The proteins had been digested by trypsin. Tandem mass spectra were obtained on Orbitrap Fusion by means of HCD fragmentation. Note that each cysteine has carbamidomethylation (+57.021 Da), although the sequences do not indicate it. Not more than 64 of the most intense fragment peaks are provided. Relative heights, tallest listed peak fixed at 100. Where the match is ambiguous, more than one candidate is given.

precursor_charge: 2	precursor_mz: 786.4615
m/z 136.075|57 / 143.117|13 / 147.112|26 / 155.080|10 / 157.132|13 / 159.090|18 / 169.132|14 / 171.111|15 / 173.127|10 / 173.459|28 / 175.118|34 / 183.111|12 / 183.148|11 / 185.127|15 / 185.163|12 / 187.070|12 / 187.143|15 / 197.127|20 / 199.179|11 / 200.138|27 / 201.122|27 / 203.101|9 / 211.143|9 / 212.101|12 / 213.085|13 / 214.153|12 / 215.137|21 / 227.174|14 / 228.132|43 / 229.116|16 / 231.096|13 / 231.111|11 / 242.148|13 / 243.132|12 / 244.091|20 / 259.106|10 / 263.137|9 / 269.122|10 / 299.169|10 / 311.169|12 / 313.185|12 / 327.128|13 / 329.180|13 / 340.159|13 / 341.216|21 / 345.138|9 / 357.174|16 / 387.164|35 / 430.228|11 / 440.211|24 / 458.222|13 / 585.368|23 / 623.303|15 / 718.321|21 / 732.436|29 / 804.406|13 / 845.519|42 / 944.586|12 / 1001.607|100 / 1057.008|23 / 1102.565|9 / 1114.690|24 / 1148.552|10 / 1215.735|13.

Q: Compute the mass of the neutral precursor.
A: Result 1570.908 Da; calc: (m/z − 1.00728) × 2.

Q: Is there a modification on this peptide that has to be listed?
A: No.

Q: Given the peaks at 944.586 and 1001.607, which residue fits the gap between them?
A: The step is 57.021; glycine (G) has residue mass 57.021 and matches it.

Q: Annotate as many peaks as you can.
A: y1 (175.118), y5 (585.368), y6 (732.436), y7 (845.519), y8 (944.586), y9 (1001.607), y10 (1114.690), y11 (1215.735), b2 (171.111), b3 (228.132), b4 (357.174), b5 (458.222), b5-H2O (440.211), a2 (143.117), a3 (200.138), a4 (329.180), a5 (430.228), internal-GGE (244.091), internal-GGET (345.138)

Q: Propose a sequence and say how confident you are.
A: LGGETIGVIFPILSR [high, 99%]

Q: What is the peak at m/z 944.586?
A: m/z 944.586 is y8: the last 8 residues (VIFPILSR), charge 1+.

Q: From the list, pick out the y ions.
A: y1, y5, y6, y7, y8, y9, y10 and y11.

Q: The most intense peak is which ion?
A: m/z: 1001.607 | Ion: y9 | Description: the last 9 residues (GVIFPILSR), charge 1+

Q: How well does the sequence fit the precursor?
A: The computed m/z is 786.4614; the error is therefore +0.1 ppm.